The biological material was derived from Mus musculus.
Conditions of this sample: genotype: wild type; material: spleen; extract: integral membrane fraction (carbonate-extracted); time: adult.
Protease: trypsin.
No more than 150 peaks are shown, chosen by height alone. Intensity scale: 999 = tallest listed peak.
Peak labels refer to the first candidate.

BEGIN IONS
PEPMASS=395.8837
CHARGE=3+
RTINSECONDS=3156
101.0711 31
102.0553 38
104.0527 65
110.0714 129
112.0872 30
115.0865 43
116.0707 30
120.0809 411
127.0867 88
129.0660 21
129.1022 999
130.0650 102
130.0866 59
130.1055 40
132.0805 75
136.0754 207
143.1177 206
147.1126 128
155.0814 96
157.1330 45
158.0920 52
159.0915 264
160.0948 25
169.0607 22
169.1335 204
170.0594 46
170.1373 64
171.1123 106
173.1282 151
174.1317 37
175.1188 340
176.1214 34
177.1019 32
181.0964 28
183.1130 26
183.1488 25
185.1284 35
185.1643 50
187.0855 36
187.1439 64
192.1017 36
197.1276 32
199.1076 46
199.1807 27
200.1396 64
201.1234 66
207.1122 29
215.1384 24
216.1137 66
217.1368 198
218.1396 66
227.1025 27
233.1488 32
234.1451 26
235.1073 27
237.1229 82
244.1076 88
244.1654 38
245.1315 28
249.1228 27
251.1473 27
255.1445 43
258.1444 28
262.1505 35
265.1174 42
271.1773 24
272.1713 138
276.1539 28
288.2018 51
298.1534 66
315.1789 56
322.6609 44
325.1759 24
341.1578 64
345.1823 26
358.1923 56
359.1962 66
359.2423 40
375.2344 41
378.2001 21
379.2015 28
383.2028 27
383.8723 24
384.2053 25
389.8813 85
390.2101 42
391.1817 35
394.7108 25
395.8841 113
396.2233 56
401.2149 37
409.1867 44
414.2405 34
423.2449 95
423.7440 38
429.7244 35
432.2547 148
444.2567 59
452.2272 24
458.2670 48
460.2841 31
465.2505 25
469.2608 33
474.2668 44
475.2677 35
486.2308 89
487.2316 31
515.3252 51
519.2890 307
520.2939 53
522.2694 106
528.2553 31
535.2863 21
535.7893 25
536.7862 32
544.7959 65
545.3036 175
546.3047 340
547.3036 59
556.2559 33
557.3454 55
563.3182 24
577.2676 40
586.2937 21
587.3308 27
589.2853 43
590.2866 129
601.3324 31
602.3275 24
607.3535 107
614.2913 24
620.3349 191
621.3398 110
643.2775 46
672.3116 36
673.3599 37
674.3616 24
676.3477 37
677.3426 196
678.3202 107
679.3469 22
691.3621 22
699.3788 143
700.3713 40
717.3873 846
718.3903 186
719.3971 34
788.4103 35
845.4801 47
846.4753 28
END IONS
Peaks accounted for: y1 = 175.12, y2 = 288.20, y3 = 375.23, y4 = 432.25, y5 = 519.29, y6 = 620.33, y7 = 717.39, y7++ = 359.20, y8 = 845.48, y8++ = 423.24, y10++ = 544.80, b2 = 155.08, b3 = 341.16, b4 = 469.26, y1-NH3 = 158.09, y2-NH3 = 271.18, y4-H2O = 414.24, y6-H2O = 602.33, y7-H2O = 699.38, y10-H2O++ = 535.79, b4-NH3 = 452.23, b6-H2O++ = 325.18, a2 = 127.09, precursor-H2O+++ = 389.88, precursor-NH3+++ = 390.21, precursor+++ = 395.88, int. GSL = 258.14, imm. R-NH3 = 112.09, imm. W = 159.09, imm. W M+1 = 160.09, y1 M+1 = 176.12, y8++ M+1 = 423.74, y5 M+1 = 520.29, y6 M+1 = 621.34, y7 M+1 = 718.39, y7 M+2 = 719.40
First choice: PGWKPTSGSLR, 99%
Modifications: none
Calculated mass: 1184.6302 Da
Share of listed intensity explained: 33%
Bond coverage: 10 of 10
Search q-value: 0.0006
Organism: Mus musculus
Order not shown by the fragments: none